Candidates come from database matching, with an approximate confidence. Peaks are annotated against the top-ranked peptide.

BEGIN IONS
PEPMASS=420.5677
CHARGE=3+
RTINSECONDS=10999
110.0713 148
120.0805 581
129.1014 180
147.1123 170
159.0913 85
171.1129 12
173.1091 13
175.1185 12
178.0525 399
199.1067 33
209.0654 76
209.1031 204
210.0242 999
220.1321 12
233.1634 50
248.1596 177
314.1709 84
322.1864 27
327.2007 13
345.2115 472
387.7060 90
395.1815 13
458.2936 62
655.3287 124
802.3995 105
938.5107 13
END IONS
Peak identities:
- 147.1123: y1+ +K
- 248.1596: y2+ +T
- 345.2115: y3+ +P
- 173.1091: y3++
- 458.2936: y4+ +L
- 938.5107: y7+ +WFF
- 322.1864: b3+ +IAH
- 655.3287: b5+ +WF
- 802.3995: b6+ +F
- 129.1014: y1-H2O+
- 327.2007: y3-H2O+
- 171.1129: internal-PT-CO
- 199.1067: internal-PT
- 209.1031: internal-AH
- 395.1815: internal-AHW
- 110.0713: immonium H
- 120.0805: immonium F
- 159.0913: immonium W
Match: IAHWFFLPTK [99%]
Chemical formula: C65H90N14O12; Calculated monoisotopic mass: 1258.6863 Da; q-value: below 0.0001; Protein: Lipopolysaccharide ABC export system, ATP-binding protein (PP_1779, Q88LZ7); Position in protein: 23-32; Organism: Pseudomonas putida; Neutral mass: 1258.681 Da; Residues whose order the peaks leave open: I1-H3, W4-F5

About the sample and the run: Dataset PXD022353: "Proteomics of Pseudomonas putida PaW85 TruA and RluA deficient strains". Taxon: Pseudomonas putida KT2440. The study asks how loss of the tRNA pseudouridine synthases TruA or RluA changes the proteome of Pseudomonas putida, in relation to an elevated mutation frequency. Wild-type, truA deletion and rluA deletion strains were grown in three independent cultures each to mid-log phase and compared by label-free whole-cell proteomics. Sample details: strain: PaW85 (KT2440 isogenic); material: whole cells; genotype: wild type; medium: M9 glucose + casamino acids; time: mid-log phase. Protease: trypsin. Spectrometer: LTQ Orbitrap XL.